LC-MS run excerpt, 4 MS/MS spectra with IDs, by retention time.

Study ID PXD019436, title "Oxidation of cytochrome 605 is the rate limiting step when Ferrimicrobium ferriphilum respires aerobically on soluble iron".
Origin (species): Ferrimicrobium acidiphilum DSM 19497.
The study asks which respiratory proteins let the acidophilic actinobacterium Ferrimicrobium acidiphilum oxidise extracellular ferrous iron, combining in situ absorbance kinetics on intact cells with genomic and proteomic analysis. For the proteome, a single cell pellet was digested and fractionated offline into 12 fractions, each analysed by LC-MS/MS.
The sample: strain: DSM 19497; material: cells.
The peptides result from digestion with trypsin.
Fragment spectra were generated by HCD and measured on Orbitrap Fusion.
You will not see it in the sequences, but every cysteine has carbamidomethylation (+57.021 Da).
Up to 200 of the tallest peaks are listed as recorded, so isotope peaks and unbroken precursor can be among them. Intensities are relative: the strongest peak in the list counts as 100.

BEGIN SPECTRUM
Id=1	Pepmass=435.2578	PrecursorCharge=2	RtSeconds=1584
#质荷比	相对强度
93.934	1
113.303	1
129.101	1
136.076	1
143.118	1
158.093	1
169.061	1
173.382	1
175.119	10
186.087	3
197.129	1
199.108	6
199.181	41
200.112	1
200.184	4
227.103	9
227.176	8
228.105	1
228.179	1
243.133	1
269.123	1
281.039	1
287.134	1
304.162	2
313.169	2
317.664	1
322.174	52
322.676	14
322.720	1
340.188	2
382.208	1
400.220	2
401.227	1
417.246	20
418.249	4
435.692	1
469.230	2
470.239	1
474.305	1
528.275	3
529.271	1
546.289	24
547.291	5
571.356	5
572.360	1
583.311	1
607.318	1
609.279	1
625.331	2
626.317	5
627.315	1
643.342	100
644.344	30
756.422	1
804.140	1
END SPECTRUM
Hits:
- IIPELER (99%)
Theoretical neutral mass: 868.5018 Da | Species: Ferrimicrobium acidiphilum | Precursor neutral mass: 868.501 Da
Fragment matches: [(175.119, "y1"), (304.162, "y2"), (417.246, "y3"), (546.289, "y4"), (643.342, "y5"), (322.174, "y5++"), (756.422, "y6"), (227.176, "b2"), (158.093, "y1-NH3"), (287.134, "y2-NH3"), (400.220, "y3-NH3"), (528.275, "y4-H2O"), (625.331, "y5-H2O"), (626.317, "y5-NH3"), (313.169, "y5-H2O++"), (199.181, "a2"), (199.108, "int. PE-CO"), (227.103, "int. PE"), (243.133, "int. EL"), (340.188, "int. IPE"), (469.230, "int. PELE"), (200.112, "int. PE-CO isotope"), (200.184, "a2 isotope"), (228.105, "int. PE isotope"), (228.179, "b2 isotope"), (322.676, "y5++ isotope"), (401.227, "y3-NH3 isotope"), (418.249, "y3 isotope"), (547.291, "y4 isotope"), (627.315, "y5-NH3 isotope"), (644.344, "y5 isotope")]

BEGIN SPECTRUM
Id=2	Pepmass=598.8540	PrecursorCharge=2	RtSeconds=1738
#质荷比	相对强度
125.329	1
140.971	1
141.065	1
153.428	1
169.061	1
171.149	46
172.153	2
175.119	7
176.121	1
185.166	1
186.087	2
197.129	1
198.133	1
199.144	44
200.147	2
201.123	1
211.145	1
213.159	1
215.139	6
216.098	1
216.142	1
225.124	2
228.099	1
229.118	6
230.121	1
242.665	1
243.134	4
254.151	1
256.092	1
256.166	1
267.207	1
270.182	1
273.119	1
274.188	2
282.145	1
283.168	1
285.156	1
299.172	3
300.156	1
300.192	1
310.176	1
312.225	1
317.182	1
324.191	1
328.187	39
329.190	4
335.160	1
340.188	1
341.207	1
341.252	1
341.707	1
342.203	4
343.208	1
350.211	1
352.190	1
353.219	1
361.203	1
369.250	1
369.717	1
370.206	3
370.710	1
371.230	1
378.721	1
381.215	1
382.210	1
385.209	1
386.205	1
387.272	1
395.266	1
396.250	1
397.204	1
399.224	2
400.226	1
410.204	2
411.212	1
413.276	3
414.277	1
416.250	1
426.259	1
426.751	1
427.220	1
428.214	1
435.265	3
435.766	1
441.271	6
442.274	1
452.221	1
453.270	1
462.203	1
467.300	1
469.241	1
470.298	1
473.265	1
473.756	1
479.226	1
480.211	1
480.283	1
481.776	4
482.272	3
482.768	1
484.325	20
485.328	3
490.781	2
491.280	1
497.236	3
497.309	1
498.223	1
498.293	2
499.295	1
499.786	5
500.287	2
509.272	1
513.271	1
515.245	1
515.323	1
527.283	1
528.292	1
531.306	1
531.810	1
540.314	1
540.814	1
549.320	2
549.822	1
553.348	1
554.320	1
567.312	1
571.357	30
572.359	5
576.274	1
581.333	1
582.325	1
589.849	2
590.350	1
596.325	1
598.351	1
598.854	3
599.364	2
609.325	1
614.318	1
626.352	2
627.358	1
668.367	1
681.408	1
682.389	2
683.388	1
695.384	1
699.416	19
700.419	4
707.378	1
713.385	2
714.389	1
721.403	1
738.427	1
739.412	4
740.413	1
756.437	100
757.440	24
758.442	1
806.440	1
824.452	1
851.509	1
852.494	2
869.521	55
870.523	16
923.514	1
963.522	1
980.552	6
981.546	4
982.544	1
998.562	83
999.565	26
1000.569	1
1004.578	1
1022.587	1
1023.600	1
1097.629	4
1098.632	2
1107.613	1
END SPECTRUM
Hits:
- VVELGQSPLVR (99%)
Theoretical neutral mass: 1195.6925 Da | Species: Ferrimicrobium acidiphilum | Precursor neutral mass: 1195.693 Da
Fragment matches: [(175.119, "y1"), (274.188, "y2"), (387.272, "y3"), (484.325, "y4"), (571.357, "y5"), (699.416, "y6"), (350.211, "y6++"), (756.437, "y7"), (378.721, "y7++"), (869.521, "y8"), (435.265, "y8++"), (998.562, "y9"), (499.786, "y9++"), (1097.629, "y10"), (549.320, "y10++"), (199.144, "b2"), (328.187, "b3"), (441.271, "b4"), (498.293, "b5"), (626.352, "b6"), (713.385, "b7"), (923.514, "b9"), (1022.587, "b10"), (467.300, "y4-NH3"), (553.348, "y5-H2O"), (681.408, "y6-H2O"), (682.389, "y6-NH3"), (341.207, "y6-H2O++"), (738.427, "y7-H2O"), (739.412, "y7-NH3"), (369.717, "y7-H2O++"), (370.206, "y7-NH3++"), (851.509, "y8-H2O"), (852.494, "y8-NH3"), (426.259, "y8-H2O++"), (426.751, "y8-NH3++"), (980.552, "y9-H2O"), (490.781, "y9-H2O++"), (540.314, "y10-H2O++"), (310.176, "b3-H2O"), (480.283, "b5-H2O"), (609.325, "b6-NH3"), (1004.578, "b10-H2O"), (171.149, "a2"), (300.192, "a3"), (413.276, "a4"), (470.298, "a5"), (589.849, "precursor-H2O++"), (598.854, "precursor++"), (185.166, "int. LV-CO"), (186.087, "int. GQ"), (201.123, "int. VE-CO"), (211.145, "int. PL"), (213.159, "int. LV"), (215.139, "int. EL-CO"), (216.098, "int. QS"), (225.124, "int. EL-H2O"), (229.118, "int. VE"), (243.134, "int. EL"), (273.119, "int. GQS"), (282.145, "int. ELG-H2O"), (299.172, "int. LGQ"), (300.156, "int. ELG"), (324.191, "int. VEL-H2O"), (342.203, "int. VEL"), (386.205, "int. LGQS"), (399.224, "int. VELG"), (428.214, "int. ELGQ"), (172.153, "a2 isotope"), (176.121, "y1 isotope"), (200.147, "b2 isotope"), (216.142, "int. EL-CO isotope"), (230.121, "int. VE isotope"), (329.190, "b3 isotope"), (341.707, "y6-H2O++ isotope"), (343.208, "int. VEL isotope"), (370.710, "y7-NH3++ isotope"), (400.226, "int. VELG isotope"), (414.277, "a4 isotope"), (435.766, "y8++ isotope"), (442.274, "b4 isotope"), (485.328, "y4 isotope"), (491.280, "y9-H2O++ isotope"), (499.295, "b5 isotope"), (500.287, "y9++ isotope"), (540.814, "y10-H2O++ isotope"), (549.822, "y10++ isotope"), (572.359, "y5 isotope"), (590.350, "precursor-H2O++ isotope"), (627.358, "b6 isotope"), (683.388, "y6-NH3 isotope"), (700.419, "y6 isotope"), (714.389, "b7 isotope"), (740.413, "y7-NH3 isotope"), (757.440, "y7 isotope"), (758.442, "y7 2nd isotope"), (870.523, "y8 isotope"), (981.546, "y9-H2O isotope"), (982.544, "y9-H2O 2nd isotope"), (999.565, "y9 isotope"), (1000.569, "y9 2nd isotope"), (1098.632, "y10 isotope")]

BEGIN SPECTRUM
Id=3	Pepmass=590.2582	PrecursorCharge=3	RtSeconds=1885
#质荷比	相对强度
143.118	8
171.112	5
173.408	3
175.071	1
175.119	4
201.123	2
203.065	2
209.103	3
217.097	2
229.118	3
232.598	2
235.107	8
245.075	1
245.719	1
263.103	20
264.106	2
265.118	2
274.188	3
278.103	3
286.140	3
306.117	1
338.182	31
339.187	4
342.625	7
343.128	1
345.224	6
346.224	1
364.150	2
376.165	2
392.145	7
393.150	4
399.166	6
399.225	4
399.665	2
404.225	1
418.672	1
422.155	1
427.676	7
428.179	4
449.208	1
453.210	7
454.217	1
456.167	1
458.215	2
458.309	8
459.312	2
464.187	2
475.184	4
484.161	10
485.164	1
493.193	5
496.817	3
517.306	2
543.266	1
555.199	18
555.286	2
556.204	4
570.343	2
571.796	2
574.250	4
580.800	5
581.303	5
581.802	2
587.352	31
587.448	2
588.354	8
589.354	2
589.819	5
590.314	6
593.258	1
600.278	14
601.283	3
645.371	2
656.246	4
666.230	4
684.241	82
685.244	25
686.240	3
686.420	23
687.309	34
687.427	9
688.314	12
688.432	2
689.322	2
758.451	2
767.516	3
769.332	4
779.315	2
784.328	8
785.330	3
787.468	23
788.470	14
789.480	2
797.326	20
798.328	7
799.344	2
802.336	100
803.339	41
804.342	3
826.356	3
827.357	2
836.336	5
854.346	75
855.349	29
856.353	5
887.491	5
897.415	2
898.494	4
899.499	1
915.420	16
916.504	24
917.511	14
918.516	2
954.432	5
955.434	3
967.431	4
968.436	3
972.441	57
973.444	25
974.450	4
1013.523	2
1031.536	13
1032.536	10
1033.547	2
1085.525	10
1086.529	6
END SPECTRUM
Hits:
- HADCAELGIDSFDYR (99%)
Theoretical neutral mass: 1767.7522 Da | Species: Ferrimicrobium acidiphilum | Precursor neutral mass: 1767.753 Da
Fragment matches: [(175.119, "y1"), (338.182, "y2"), (453.210, "y3"), (600.278, "y4"), (687.309, "y5"), (802.336, "y6"), (915.420, "y7"), (458.215, "y7++"), (972.441, "y8"), (1085.525, "y9"), (543.266, "y9++"), (209.103, "b2"), (484.161, "b4"), (555.199, "b5"), (278.103, "b5++"), (684.241, "b6"), (342.625, "b6++"), (797.326, "b7"), (399.166, "b7++"), (854.346, "b8"), (427.676, "b8++"), (967.431, "b9"), (784.328, "y6-H2O"), (897.415, "y7-H2O"), (449.208, "y7-H2O++"), (954.432, "y8-H2O"), (306.117, "b3-H2O"), (666.230, "b6-H2O"), (779.315, "b7-H2O"), (836.336, "b8-H2O"), (418.672, "b8-H2O++"), (456.167, "a4"), (656.246, "a6"), (769.332, "a7"), (826.356, "a8"), (143.118, "int. LG-CO"), (171.112, "int. LG"), (175.071, "int. DS-CO"), (201.123, "int. ID-CO"), (203.065, "int. DS"), (217.097, "int. SF-H2O"), (229.118, "int. ID"), (235.107, "int. SF"), (286.140, "int. GID"), (399.225, "int. LGID"), (339.187, "y2 isotope"), (343.128, "b6++ isotope"), (399.665, "b7++ isotope"), (428.179, "b8++ isotope"), (454.217, "y3 isotope"), (485.164, "b4 isotope"), (556.204, "b5 isotope"), (601.283, "y4 isotope"), (685.244, "b6 isotope"), (688.314, "y5 isotope"), (689.322, "y5 2nd isotope"), (785.330, "y6-H2O isotope"), (798.328, "b7 isotope"), (803.339, "y6 isotope"), (804.342, "y6 2nd isotope"), (827.357, "a8 isotope"), (855.349, "b8 isotope"), (856.353, "b8 2nd isotope"), (955.434, "y8-H2O isotope"), (968.436, "b9 isotope"), (973.444, "y8 isotope"), (974.450, "y8 2nd isotope"), (1086.529, "y9 isotope")]
Likely interfering peptide: FDETVELAVR/2 at m/z 589.81, with b2 263.103, y2 274.188, y3 345.224, b3 392.145, y4 458.309, b4 493.193, y5 587.352, y6 686.420, y7 787.468, y8 916.504, y9 1031.536

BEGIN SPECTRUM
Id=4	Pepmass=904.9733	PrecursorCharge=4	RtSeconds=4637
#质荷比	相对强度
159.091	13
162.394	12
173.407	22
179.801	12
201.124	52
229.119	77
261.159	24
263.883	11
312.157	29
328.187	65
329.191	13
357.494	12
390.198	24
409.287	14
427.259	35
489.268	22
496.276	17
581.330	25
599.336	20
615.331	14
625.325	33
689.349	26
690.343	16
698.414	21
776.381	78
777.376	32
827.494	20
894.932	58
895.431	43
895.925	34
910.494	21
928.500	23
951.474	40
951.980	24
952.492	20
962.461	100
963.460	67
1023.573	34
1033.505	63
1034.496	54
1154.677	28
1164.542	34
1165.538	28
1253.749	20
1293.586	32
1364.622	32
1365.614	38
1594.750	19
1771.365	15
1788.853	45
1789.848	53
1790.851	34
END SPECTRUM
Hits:
- DLVVTAVETLLVSDLFLPVDIAEMAWSAEVENK (99%)
Theoretical neutral mass: 3615.8634 Da | Species: Ferrimicrobium acidiphilum | Precursor neutral mass: 3615.864 Da
Fragment matches: [(261.159, "y2"), (390.198, "y3"), (489.268, "y4"), (689.349, "y6"), (776.381, "y7"), (962.461, "y8"), (1033.505, "y9"), (1164.542, "y10"), (1293.586, "y11"), (1364.622, "y12"), (1788.853, "y16"), (894.932, "y16++"), (951.474, "y17++"), (229.119, "b2"), (328.187, "b3"), (427.259, "b4"), (599.336, "b6"), (698.414, "b7"), (928.500, "b9"), (1154.677, "b11"), (1253.749, "b12"), (581.330, "b6-H2O"), (910.494, "b9-H2O"), (1023.573, "b10-H2O"), (201.124, "a2"), (312.157, "int. PVD"), (496.276, "int. PVDIA"), (625.325, "int. PVDIAE"), (159.091, "Imm-W"), (329.191, "b3 isotope"), (895.431, "y16++ isotope"), (895.925, "y16++ 2nd isotope"), (951.980, "y17++ isotope"), (963.460, "y8 isotope"), (1165.538, "y10 isotope"), (1365.614, "y12 isotope"), (1789.848, "y16 isotope"), (1790.851, "y16 2nd isotope")]